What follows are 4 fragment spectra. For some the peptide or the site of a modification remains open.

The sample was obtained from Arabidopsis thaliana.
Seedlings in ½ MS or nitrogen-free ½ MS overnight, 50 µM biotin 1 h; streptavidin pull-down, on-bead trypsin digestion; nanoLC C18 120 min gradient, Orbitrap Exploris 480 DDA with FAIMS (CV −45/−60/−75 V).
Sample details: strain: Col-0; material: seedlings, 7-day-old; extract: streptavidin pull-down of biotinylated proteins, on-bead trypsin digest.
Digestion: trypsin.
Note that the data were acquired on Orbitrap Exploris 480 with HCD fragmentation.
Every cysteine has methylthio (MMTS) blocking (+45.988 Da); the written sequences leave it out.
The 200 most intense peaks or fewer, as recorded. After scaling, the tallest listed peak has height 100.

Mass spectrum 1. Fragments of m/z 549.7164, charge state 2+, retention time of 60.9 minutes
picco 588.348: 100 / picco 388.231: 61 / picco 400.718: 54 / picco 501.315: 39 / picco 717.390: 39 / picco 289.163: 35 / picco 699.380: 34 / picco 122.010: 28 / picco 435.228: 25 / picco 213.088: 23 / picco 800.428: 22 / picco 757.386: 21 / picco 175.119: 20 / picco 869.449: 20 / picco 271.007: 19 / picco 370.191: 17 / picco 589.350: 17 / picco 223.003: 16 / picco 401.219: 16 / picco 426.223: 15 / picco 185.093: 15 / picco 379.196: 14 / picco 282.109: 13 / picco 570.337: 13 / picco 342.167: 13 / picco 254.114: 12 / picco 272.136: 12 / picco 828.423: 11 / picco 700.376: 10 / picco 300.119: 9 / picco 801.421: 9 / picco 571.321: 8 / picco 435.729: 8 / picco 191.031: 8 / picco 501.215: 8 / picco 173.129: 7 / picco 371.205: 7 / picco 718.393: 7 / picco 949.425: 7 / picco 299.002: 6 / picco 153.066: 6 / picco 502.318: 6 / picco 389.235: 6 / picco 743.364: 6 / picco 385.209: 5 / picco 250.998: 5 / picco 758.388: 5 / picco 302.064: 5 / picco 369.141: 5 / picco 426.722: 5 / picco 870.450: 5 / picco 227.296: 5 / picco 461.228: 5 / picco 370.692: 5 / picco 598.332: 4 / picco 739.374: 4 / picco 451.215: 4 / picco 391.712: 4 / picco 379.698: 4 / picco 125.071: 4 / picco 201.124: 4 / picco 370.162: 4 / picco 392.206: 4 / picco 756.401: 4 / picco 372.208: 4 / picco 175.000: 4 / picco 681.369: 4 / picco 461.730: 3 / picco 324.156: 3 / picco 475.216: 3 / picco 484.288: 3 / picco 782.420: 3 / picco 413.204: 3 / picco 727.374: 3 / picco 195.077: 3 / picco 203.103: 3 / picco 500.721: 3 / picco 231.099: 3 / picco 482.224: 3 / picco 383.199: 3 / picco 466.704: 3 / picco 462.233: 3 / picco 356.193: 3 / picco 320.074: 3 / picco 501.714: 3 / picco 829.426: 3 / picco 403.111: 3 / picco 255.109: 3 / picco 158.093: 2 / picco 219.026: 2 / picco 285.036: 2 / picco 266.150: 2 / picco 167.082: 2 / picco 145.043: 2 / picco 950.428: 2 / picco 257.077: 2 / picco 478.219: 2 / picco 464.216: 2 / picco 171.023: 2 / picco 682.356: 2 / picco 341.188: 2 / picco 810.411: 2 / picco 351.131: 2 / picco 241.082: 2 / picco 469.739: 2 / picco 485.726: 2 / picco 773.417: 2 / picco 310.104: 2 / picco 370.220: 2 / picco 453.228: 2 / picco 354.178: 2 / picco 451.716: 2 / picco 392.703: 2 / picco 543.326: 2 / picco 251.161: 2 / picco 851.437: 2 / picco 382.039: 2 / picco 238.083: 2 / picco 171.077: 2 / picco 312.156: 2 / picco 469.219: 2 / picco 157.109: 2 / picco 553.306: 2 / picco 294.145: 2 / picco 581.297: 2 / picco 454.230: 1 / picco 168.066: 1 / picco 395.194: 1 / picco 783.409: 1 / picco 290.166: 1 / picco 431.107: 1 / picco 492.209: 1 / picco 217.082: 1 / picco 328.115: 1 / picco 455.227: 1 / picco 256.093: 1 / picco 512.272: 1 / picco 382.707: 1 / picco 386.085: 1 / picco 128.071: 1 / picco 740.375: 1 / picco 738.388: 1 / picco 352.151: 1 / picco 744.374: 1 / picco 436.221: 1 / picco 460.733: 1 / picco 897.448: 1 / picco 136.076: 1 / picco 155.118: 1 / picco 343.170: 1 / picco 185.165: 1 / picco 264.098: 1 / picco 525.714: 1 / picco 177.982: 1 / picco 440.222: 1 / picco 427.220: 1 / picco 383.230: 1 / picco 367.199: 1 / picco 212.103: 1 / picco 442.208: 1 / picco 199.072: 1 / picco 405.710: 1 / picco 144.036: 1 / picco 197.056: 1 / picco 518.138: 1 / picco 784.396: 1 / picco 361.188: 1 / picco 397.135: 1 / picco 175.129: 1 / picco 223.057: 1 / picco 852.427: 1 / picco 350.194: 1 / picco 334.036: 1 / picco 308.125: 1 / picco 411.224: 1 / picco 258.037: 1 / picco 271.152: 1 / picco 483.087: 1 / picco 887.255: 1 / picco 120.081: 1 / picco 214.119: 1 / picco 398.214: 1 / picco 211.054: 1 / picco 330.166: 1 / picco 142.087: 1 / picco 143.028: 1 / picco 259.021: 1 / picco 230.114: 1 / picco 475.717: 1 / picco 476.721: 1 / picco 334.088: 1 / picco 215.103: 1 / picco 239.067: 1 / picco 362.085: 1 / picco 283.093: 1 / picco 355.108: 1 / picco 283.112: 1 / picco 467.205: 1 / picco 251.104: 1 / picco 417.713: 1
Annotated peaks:
y1	175.119
y2	289.163
y3	388.231
y4	501.315
y4 2+	251.161
y5	588.348
y6	699.380
y6 2+	350.194
y7	800.428
y7 2+	400.718
y8	949.425
y8 2+	475.216
b2	299.002
y1-H2O	157.109
y1-NH3	158.093
y2-H2O	271.152
y2-NH3	272.136
y3-H2O	370.220
y3-NH3	371.205
y4-NH3	484.288
y5-H2O	570.337
y5-NH3	571.321
y6-H2O	681.369
y6-NH3	682.356
y6-H2O 2+	341.188
y7-H2O	782.420
y7-NH3	783.409
y7-H2O 2+	391.712
y7-NH3 2+	392.206
y8-NH3 2+	466.704
b3-H2O	382.039
a1	122.010
a2	271.007
E[Dehydrated]S-CO internal	171.077
SL-CO internal	173.129
TE[Dehydrated]-CO internal	185.093
TE[Dehydrated]-H2O internal	195.077
E[Dehydrated]S internal	199.072
SL internal	201.124
TE[Dehydrated] internal	213.088
VN internal	214.119
TE[Dehydrated]S-H2O internal	282.109
E[Dehydrated]SL-H2O internal	294.145
TE[Dehydrated]S internal	300.119
E[Dehydrated]SL internal	312.156
CTE[Dehydrated] internal	362.085
E[Dehydrated]SLV internal	411.224
TE[Dehydrated]SL internal	413.204
TE[Dehydrated]S-H2O internal M+1	283.112
y2 M+1	290.166
y3-NH3 M+1	372.208
y3 M+1	389.235
y7 2+ M+1	401.219
y8-NH3 2+ M+1	467.205
y8 2+ M+1	475.717
y4 M+1	502.318
y5 M+1	589.350
y8 M+1	950.428
Candidate peptides:
1) CCTE[Dehydrated]SLVNR - low
2) CCT[Dehydrated]ESLVNR - very low
Same sequence; the site is what is uncertain.
Measured neutral mass: 1097.418 Da

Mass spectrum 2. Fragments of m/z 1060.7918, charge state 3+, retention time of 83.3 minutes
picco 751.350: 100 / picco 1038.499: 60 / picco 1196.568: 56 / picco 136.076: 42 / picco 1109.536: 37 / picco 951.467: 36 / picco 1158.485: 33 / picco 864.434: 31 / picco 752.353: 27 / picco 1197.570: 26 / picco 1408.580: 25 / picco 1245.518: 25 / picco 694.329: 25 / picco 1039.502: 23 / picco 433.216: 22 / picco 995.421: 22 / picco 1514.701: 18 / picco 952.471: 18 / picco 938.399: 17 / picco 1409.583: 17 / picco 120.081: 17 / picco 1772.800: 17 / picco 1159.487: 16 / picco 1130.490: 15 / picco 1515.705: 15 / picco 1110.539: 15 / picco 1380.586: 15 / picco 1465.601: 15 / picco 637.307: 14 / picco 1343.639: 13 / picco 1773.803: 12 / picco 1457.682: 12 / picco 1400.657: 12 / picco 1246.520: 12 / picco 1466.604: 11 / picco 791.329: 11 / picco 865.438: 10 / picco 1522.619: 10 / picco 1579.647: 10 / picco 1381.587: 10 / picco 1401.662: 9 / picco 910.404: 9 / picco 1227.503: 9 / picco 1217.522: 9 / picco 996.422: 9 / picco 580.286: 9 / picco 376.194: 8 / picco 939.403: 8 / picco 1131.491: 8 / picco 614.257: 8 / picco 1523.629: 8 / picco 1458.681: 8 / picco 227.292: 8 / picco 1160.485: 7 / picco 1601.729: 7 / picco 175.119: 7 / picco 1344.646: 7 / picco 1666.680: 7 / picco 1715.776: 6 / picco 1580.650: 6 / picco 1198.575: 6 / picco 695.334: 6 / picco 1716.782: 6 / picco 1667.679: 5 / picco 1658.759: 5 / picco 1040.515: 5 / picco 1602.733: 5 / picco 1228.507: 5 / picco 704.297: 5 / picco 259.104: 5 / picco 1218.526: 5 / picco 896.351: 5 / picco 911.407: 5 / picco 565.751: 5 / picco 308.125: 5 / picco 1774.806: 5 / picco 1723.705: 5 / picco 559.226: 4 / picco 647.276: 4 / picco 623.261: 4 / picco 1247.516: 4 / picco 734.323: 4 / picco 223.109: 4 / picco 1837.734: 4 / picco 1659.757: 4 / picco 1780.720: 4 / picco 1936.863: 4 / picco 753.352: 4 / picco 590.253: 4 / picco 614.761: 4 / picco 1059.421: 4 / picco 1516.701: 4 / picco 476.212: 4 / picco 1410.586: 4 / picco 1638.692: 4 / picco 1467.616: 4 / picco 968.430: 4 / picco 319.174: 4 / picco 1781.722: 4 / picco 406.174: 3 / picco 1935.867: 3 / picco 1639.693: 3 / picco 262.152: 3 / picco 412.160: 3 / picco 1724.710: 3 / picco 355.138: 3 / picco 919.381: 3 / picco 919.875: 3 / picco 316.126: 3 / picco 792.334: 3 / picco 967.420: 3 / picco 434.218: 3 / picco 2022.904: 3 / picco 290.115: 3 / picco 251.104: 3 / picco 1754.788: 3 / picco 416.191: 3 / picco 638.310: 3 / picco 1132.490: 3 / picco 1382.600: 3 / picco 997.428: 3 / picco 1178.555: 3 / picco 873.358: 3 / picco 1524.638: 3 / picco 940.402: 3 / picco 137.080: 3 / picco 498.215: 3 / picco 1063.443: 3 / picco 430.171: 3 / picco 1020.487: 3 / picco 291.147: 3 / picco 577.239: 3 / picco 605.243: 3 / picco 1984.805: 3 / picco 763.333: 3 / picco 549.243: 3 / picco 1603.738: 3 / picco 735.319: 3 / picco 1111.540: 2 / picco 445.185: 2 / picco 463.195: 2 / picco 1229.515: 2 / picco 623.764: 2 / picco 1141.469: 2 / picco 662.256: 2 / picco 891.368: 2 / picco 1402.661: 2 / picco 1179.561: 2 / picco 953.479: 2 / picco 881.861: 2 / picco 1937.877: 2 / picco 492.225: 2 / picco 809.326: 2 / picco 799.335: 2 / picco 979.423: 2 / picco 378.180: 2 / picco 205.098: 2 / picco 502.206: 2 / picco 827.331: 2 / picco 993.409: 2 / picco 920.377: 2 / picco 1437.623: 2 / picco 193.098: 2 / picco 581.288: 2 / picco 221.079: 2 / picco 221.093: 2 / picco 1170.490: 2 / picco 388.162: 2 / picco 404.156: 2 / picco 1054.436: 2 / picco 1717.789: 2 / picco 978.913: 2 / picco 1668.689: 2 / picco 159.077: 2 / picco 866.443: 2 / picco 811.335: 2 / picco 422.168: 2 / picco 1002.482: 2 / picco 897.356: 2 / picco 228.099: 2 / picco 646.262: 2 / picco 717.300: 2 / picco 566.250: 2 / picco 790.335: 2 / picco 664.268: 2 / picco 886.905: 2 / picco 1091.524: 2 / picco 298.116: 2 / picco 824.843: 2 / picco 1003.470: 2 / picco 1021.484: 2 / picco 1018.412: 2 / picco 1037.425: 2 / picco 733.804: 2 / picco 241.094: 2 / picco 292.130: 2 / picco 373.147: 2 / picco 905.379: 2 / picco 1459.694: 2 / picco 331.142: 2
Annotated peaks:
y1	175.119
y2	262.152
y3	319.174
y4	376.194
y5	433.216
y6	580.286
y7	637.307
y8	694.329
y9	751.350
y10	864.434
y11	951.467
y12	1038.499
y13	1109.536
y14	1196.568
y15	1343.639
y16	1400.657
y17	1457.682
y18	1514.701
y19	1601.729
y20	1658.759
y21	1715.776
y22	1772.800
y22 2+	886.905
y23	1935.867
y23 2+	968.430
y24	2022.904
b4	476.212
b6	590.253
b7	647.276
b8	704.297
b9	791.329
b10	938.399
b11	995.421
b11 2+	498.215
b12	1158.485
b13	1245.518
b13 2+	623.261
b14	1408.580
b15	1465.601
b16	1522.619
b17	1579.647
b18	1666.680
b19	1723.705
b20	1780.720
b21	1837.734
b21 2+	919.381
b22	1984.805
y5-NH3	416.191
y9-NH3	734.323
y12-H2O	1020.487
y13-H2O	1091.524
y14-H2O	1178.555
y22-H2O	1754.788
b12-NH3	1141.469
b13-H2O	1227.503
b13-H2O 2+	614.257
b18-H2O 2+	824.843
b20-H2O 2+	881.861
a2	221.079
a9	763.333
a10	910.404
a11	967.420
a12	1130.490
a13	1217.522
a14	1380.586
a18	1638.692
SA internal	159.077
GY-CO internal	193.098
FG internal	205.098
GY internal	221.093
YS-CO internal	223.109
YS internal	251.104
GGGS internal	259.104
GYS-H2O internal	290.115
GSF internal	292.130
GYS internal	308.125
imm(F)	120.081
imm(Y)	136.076
imm(Y) M+1	137.080
y5 M+1	434.218
y6 M+1	581.288
b13-H2O 2+ M+1	614.761
b13 2+ M+1	623.764
y7 M+1	638.310
y8 M+1	695.334
y9 M+1	752.353
y9 M+2	753.352
b9 M+1	792.334
y10 M+1	865.438
y10 M+2	866.443
a10 M+1	911.407
b21 2+ M+1	919.875
b21 2+ M+2	920.377
b10 M+1	939.403
b10 M+2	940.402
y11 M+1	952.471
y11 M+2	953.479
b11 M+1	996.422
b11 M+2	997.428
y12-H2O M+1	1021.484
y12 M+1	1039.502
y13 M+1	1110.539
y13 M+2	1111.540
a12 M+1	1131.491
a12 M+2	1132.490
b12 M+1	1159.487
b12 M+2	1160.485
y14-H2O M+1	1179.561
y14 M+1	1197.570
y14 M+2	1198.575
a13 M+1	1218.526
b13-H2O M+1	1228.507
b13-H2O M+2	1229.515
b13 M+1	1246.520
b13 M+2	1247.516
y15 M+1	1344.646
a14 M+1	1381.587
a14 M+2	1382.600
y16 M+1	1401.662
y16 M+2	1402.661
b14 M+1	1409.583
b14 M+2	1410.586
y17 M+1	1458.681
y17 M+2	1459.694
b15 M+1	1466.604
b15 M+2	1467.616
y18 M+1	1515.705
y18 M+2	1516.701
b16 M+1	1523.629
b16 M+2	1524.638
b17 M+1	1580.650
y19 M+1	1602.733
y19 M+2	1603.738
a18 M+1	1639.693
y20 M+1	1659.757
b18 M+1	1667.679
b18 M+2	1668.689
y21 M+1	1716.782
y21 M+2	1717.789
b19 M+1	1724.710
y22 M+1	1773.803
y22 M+2	1774.806
b20 M+1	1781.722
y23 M+1	1936.863
y23 M+2	1937.877
Candidate peptides:
1) VCGR[Methyl]GGGGSFGYSYGGGSGGGFSASSLGGGFGGGSR - high
Theoretical neutral mass: 3179.3574 Da
Precursor mass error: -1.2 ppm
Bond coverage: 31 of 35
Measured neutral mass: 3179.354 Da
Residues whose order the peaks leave open: V1-R4

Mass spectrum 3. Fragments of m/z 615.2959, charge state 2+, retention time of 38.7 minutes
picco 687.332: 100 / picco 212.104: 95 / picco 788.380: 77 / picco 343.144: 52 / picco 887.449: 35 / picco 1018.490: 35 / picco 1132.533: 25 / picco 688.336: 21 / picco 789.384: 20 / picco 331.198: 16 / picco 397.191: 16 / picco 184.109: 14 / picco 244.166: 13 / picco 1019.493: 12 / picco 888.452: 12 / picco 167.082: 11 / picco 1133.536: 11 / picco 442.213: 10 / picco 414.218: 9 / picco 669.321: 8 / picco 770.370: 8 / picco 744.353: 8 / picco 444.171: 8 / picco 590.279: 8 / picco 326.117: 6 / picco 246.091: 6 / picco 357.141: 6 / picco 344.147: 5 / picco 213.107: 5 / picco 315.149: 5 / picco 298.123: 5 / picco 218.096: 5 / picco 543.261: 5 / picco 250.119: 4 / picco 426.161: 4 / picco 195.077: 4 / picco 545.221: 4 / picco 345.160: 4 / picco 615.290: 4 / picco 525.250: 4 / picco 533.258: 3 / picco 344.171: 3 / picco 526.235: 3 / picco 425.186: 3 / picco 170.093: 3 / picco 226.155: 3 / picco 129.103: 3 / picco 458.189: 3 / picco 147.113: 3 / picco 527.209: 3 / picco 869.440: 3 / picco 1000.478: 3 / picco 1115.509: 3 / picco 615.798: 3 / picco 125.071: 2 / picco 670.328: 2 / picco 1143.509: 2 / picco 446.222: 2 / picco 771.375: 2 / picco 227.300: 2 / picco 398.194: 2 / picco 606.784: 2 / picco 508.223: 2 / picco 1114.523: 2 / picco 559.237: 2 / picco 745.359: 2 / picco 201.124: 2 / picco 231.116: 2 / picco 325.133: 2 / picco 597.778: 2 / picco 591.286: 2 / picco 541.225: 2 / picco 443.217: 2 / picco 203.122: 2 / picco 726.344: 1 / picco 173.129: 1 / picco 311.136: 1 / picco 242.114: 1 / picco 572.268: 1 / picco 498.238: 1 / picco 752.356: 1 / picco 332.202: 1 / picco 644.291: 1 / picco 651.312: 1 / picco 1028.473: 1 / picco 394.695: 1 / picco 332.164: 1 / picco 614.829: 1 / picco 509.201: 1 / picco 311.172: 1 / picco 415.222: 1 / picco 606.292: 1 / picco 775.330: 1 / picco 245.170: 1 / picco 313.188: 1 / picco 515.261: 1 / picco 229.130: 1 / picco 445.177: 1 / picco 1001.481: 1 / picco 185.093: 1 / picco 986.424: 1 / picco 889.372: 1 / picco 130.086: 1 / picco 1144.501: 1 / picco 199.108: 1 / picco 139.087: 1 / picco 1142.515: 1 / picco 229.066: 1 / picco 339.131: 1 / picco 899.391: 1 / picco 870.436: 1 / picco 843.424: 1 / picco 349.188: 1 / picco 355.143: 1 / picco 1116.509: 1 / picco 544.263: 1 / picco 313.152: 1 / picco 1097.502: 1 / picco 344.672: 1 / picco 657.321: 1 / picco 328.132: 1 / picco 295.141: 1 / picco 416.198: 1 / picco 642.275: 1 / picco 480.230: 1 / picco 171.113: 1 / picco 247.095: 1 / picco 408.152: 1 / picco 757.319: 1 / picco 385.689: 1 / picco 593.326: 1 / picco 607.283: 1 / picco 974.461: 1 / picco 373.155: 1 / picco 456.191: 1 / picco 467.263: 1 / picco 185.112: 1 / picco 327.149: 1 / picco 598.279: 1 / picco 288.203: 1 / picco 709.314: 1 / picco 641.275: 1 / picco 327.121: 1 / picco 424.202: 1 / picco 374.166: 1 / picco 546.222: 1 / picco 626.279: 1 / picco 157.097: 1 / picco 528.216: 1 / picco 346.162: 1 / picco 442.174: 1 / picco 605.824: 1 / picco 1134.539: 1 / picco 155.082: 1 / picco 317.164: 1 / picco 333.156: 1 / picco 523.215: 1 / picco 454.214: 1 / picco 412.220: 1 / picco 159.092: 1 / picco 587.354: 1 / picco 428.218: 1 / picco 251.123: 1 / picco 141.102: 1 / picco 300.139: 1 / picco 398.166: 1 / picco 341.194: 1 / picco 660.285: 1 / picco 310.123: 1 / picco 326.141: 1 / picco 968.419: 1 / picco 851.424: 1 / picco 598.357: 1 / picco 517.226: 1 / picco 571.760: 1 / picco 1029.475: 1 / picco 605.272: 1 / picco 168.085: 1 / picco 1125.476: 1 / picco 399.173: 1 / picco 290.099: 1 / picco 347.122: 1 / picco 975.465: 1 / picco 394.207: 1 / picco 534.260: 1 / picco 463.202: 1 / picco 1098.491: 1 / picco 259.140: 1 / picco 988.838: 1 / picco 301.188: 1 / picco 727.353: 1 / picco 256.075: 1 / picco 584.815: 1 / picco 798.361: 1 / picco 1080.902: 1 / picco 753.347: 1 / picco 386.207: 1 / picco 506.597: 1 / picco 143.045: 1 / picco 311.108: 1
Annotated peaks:
y1	147.113
y2	244.166
y3	331.198
y4	446.222
y5	533.258
y6	590.279
y7	687.332
y7 2+	344.171
y8	788.380
y8 2+	394.695
y9	887.449
y10	1018.490
y11	1132.533
b2	212.104
b3	343.144
b4	442.213
b5	543.261
b9	899.391
b10	986.424
y1-H2O	129.103
y1-NH3	130.086
y2-H2O	226.155
y3-H2O	313.188
y4-H2O	428.218
y6-H2O	572.268
y7-H2O	669.321
y8-H2O	770.370
y8-H2O 2+	385.689
y9-H2O	869.440
y10-H2O	1000.478
y11-H2O	1114.523
y11-NH3	1115.509
b2-NH3	195.077
b3-H2O	325.133
b3-NH3	326.117
b4-H2O	424.202
b4-NH3	425.186
b5-H2O	525.250
b5-NH3	526.235
b10-H2O	968.419
a2	184.109
a3	315.149
a4	414.218
p-H2O 2+	606.292
p-NH3 2+	606.784
PG internal	155.082
SP-CO internal	157.097
SP-H2O internal	167.082
TP-CO internal	171.113
VT-CO internal	173.129
SP internal	185.093
TP internal	199.108
VT internal	201.124
MV-CO internal	203.122
NM-CO internal	218.096
MV internal	231.116
PGS internal	242.114
NM internal	246.091
SDS internal	290.099
MVT internal	332.164
NMV internal	345.160
GSDS internal	347.122
PGSD internal	357.141
PGSDS internal	444.171
PGSDSP internal	541.225
SP-H2O internal M+1	168.085
a2 M+1	185.112
b2 M+1	213.107
y2 M+1	245.170
NM internal M+1	247.095
b3-NH3 M+1	327.121
y3 M+1	332.202
b3 M+1	344.147
y7 2+ M+1	344.672
NMV internal M+1	346.162
a4 M+1	415.222
b4 M+1	443.217
PGSDS internal M+1	445.177
y5 M+1	534.260
b5 M+1	544.263
y6 M+1	591.286
p-NH3 2+ M+1	607.283
y7-H2O M+1	670.328
y7 M+1	688.336
y8-H2O M+1	771.375
y8 M+1	789.384
y9-H2O M+1	870.436
y9 M+1	888.452
y10-H2O M+1	1001.481
y10 M+1	1019.493
y11-NH3 M+1	1116.509
y11 M+1	1133.536
y11 M+2	1134.539
Candidate peptides:
1) PNMVTPGSDSPK - very high
Theoretical neutral mass: 1228.5758 Da
Precursor mass error: +1.2 ppm
Bond coverage: 11 of 11
Measured neutral mass: 1228.577 Da
Residues whose order the peaks leave open: none

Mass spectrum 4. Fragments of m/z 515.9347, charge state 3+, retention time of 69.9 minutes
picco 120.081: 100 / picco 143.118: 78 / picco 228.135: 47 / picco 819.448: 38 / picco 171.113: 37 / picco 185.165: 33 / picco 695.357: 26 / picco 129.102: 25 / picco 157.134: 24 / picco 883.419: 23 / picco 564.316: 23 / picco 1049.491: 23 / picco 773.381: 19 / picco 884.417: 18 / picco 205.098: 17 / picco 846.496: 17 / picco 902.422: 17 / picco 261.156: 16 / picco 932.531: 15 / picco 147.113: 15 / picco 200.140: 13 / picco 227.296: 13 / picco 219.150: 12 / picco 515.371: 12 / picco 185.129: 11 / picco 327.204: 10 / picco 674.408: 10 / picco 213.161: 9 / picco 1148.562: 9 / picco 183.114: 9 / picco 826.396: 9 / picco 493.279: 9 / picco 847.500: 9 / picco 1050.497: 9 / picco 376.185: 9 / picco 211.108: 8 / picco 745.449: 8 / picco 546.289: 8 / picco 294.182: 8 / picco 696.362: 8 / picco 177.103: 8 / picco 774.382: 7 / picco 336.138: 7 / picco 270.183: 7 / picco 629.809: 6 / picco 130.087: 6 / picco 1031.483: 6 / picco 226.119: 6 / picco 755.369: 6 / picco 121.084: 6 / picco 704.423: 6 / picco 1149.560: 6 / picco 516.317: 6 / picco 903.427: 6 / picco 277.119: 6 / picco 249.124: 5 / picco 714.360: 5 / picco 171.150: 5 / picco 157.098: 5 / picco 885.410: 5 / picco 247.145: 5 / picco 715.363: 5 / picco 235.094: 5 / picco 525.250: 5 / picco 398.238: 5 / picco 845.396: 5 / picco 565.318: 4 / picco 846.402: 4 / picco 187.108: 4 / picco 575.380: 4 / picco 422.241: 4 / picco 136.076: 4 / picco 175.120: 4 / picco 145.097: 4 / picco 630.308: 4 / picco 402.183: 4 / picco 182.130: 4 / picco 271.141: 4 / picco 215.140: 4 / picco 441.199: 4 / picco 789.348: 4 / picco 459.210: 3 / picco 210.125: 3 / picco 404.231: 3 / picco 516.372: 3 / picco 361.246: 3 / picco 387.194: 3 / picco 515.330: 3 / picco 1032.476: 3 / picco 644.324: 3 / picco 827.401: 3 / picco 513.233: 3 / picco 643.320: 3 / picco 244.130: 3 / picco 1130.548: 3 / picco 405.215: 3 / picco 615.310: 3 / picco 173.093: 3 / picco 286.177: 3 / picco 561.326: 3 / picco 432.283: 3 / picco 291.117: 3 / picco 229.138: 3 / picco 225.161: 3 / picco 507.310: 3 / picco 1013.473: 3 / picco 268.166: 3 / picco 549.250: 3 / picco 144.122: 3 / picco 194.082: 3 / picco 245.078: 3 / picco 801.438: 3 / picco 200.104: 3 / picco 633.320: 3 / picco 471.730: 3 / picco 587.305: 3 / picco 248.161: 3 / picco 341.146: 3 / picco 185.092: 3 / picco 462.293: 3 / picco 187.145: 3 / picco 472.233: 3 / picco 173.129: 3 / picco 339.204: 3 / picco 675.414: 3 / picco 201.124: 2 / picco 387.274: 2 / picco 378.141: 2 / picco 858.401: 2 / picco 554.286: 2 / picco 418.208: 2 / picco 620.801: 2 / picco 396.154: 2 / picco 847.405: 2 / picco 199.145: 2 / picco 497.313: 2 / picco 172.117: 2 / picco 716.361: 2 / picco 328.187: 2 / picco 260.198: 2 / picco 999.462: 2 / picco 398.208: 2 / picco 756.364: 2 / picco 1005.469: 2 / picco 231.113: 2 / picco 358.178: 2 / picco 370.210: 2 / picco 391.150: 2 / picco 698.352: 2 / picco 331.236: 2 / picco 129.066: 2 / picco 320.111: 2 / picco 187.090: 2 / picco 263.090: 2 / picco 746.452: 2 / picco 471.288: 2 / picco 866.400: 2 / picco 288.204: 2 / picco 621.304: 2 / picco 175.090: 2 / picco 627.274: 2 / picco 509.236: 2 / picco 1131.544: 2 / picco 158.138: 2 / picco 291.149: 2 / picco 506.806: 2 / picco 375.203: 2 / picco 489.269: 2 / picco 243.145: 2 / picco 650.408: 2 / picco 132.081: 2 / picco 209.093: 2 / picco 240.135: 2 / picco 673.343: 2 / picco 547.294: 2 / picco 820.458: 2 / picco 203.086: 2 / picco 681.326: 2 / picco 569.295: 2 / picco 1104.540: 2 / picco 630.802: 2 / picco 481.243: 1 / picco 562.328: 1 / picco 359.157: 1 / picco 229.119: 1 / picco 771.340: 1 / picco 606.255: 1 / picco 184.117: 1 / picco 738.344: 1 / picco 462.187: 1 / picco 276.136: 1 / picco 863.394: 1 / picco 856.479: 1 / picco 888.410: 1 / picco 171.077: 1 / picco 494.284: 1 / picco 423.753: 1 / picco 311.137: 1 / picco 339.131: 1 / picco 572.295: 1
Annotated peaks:
y1	147.113
y2	261.156
y3	376.185
y4	489.269
y5	546.289
y6	633.320
y8	773.381
y8 2+	387.194
y9	902.422
y10	1049.491
y10 2+	525.250
y11	1148.562
b2	171.113
b3	270.183
b4	398.238
b5	497.313
y1-H2O	129.102
y1-NH3	130.087
y2-H2O	243.145
y2-NH3	244.130
y3-NH3	359.157
y6-H2O	615.310
y7-H2O	698.352
y8-H2O	755.369
y10-H2O	1031.483
y11-H2O	1130.548
y12-H2O 2+	629.809
a2	143.118
VVQ internal	327.204
QVF internal	375.203
imm(F)	120.081
imm(F) M+1	121.084
a2 M+1	144.122
b2 M+1	172.117
y5 M+1	547.294
y12-H2O 2+ M+1	630.308
y8 M+1	774.382
y9 M+1	903.427
y10 M+1	1050.497
y11-H2O M+1	1131.544
y11 M+1	1149.560
Candidate peptides:
1) AVVQVFEGT[Dehydrated]SGIDNK - moderate
2) AVVQVFEGTS[Dehydrated]GIDNK - very low
Same sequence; the site is what is uncertain.
Measured neutral mass: 1544.782 Da